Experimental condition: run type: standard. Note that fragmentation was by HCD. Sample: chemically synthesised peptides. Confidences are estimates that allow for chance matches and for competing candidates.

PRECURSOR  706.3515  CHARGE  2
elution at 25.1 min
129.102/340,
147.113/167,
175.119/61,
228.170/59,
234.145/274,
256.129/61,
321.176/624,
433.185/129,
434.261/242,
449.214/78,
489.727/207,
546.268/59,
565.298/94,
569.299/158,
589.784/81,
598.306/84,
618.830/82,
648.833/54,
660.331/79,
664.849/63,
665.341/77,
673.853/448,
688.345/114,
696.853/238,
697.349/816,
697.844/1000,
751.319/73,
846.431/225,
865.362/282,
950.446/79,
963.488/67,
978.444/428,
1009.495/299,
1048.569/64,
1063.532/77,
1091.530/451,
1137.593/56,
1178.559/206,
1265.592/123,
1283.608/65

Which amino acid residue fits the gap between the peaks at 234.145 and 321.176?
Gap 87.031: serine (S), residue mass 87.032.

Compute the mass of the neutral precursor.
Taking the proton mass 1.00728 off the m/z and then multiplying by 2 gives 1410.688 Da.

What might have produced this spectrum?
RYEGNMNIISSK (0.99)

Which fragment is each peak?
* 147.113 = y1
* 234.145 = y2
* 321.176 = y3
* 434.261 = y4
* 963.488 = y9
* 449.214 = b3
* 751.319 = b6
* 865.362 = b7
* 433.185 = b7(2+)
* 978.444 = b8
* 489.727 = b8(2+)
* 1091.530 = b9
* 546.268 = b9(2+)
* 1178.559 = b10
* 589.784 = b10(2+)
* 1265.592 = b11
* 129.102 = y1-H2O
* 950.446 = a8
* 1063.532 = a9
* 697.349 = p-H2O(2+)
* 697.844 = p-NH3(2+)
Further peaks fit a co-eluting peptide: SSVKYSVQLEDR, charge 2, m/z 705.86; its peaks: y1 175.119, b5 565.298, y5 660.331, y7 846.431, y8 1009.495, y9 1137.593